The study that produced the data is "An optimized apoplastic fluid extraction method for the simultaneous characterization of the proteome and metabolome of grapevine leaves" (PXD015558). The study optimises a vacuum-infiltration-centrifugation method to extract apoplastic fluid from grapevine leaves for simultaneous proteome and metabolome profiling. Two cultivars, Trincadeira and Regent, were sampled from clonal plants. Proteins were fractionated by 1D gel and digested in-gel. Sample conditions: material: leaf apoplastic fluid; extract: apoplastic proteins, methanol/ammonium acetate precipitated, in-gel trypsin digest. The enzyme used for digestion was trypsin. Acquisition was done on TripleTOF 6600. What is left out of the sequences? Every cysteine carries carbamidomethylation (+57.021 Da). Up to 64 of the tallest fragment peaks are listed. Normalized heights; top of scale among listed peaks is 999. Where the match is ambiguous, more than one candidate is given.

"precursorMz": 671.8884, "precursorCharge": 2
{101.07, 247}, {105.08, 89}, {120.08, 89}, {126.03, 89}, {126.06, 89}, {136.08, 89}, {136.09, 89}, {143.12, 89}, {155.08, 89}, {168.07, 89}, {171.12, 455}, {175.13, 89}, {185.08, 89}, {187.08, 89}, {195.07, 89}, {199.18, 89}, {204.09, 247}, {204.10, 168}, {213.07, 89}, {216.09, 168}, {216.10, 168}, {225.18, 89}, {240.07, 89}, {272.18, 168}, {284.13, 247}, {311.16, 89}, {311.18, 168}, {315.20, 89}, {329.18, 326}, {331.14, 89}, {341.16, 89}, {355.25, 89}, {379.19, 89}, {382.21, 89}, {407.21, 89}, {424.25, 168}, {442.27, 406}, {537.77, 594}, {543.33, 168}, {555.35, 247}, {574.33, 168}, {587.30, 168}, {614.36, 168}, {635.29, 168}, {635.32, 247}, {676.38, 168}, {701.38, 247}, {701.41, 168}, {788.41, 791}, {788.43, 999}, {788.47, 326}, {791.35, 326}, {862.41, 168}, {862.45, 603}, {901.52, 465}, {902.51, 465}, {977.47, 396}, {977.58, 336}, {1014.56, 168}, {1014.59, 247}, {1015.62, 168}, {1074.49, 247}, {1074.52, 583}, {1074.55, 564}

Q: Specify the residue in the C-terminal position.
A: R (arginine).

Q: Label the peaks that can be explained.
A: y2 +PR = 272.18, y5 +ASI = 543.33, y6 +A = 614.36, y7 +S = 701.38, y8 +S = 788.43, y9 +I = 901.52, y10 +L = 1014.59, b3 +ISQ = 329.18, b4 +L = 442.27, b5 +I = 555.35, b3-H2O = 311.18, b4-H2O = 424.25, imm Q = 101.07, y9 isotope = 902.51

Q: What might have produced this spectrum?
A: ISQLISSAASIPR 0.99

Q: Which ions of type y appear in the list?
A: y2, y5, y6, y7, y8, y9 and y10.

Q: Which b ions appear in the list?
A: b3, b4 and b5.

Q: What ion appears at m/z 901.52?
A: You are looking at y9 at m/z 901.52, which corresponds to the last 9 residues (ISSAASIPR), charge 1+.

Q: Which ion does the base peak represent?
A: The ion at m/z 788.43 is y8, corresponding to the last 8 residues (SSAASIPR), charge 1+.